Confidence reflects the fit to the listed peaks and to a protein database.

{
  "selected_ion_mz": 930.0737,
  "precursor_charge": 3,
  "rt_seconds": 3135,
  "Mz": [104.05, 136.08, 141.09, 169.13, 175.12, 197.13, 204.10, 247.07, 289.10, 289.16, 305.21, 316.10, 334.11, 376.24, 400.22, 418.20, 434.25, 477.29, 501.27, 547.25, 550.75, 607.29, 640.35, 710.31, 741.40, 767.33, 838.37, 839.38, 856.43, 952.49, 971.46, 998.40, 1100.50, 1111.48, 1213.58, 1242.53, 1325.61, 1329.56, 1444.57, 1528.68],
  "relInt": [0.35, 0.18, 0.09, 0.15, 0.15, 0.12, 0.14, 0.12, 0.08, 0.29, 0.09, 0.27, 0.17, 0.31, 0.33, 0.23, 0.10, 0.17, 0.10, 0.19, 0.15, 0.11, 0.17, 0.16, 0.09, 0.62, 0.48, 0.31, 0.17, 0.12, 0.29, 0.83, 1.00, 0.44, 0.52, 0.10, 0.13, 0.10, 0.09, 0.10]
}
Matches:
  [+304.2054]-ATYTDDEIMDSMIC[+57.0215]AGYEEGGR: near certain
PTMs: an iTRAQ 8-plex tag on the N-terminus and carbamidomethylation on C14 | Chemical formula: C108[13C]7H178N29[15N]O44S3 | Theoretical neutral mass: 2787.1981 Da | Explained intensity: 76% | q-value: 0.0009 | Organism: Penaeus vannamei | Measured neutral mass: 2787.199 Da
Fragment assignments: 104.05 M immonium, 136.08 Y immonium, 175.12 y1, 247.07 int MD, 289.10 int C[+57.0215]AG, 289.16 y3, 316.10 int MDS-H2O, 334.11 int MDS, 418.20 y4, 477.29 b2, 547.25 y5, 640.35 b3, 710.31 y6, 741.40 b4, 767.33 y7, 838.37 y8, 856.43 b5, 971.46 b6, 998.40 y9, 1100.50 b7, 1111.48 y10, 1213.58 b8, 1242.53 y11, 1329.56 y12, 1444.57 y13, 1528.68 b11-H2O

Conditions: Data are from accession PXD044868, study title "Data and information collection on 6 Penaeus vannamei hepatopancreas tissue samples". Sample organism: Penaeus vannamei. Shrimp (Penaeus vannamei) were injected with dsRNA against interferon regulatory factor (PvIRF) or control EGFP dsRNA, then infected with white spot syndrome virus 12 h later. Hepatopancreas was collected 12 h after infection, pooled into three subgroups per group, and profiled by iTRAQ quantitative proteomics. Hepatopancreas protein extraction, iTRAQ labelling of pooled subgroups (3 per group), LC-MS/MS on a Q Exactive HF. Experimental condition: material: hepatopancreas; treatment: white spot syndrome virus infection; time: 12 h post infection. The peptides come from proteins digested with trypsin. Analysis was carried out on Q Exactive HF.